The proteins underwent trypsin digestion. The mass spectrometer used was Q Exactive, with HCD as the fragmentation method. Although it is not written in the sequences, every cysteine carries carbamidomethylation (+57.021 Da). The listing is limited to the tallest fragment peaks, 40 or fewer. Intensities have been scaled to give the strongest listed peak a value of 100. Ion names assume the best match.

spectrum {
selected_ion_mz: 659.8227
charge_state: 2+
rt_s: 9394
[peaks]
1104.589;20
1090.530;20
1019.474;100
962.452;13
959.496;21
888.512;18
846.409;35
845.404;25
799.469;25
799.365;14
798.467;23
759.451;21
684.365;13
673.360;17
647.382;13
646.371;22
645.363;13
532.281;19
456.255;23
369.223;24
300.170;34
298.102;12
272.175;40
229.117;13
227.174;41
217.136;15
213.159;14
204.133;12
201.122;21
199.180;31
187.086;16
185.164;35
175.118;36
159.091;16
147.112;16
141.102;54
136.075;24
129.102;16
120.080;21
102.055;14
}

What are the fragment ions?
  175.118 y1 +R
  369.223 y3 +PP
  456.255 y4 +S
  684.365 y6 +EV
  962.452 y8 +YD
  1019.474 y9 +G
  300.170 b2 +LW
  102.055 imm E
  136.075 imm Y
  159.091 imm W

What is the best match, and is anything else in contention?
LWGYDEVSPPR [confident]

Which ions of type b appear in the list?
b2.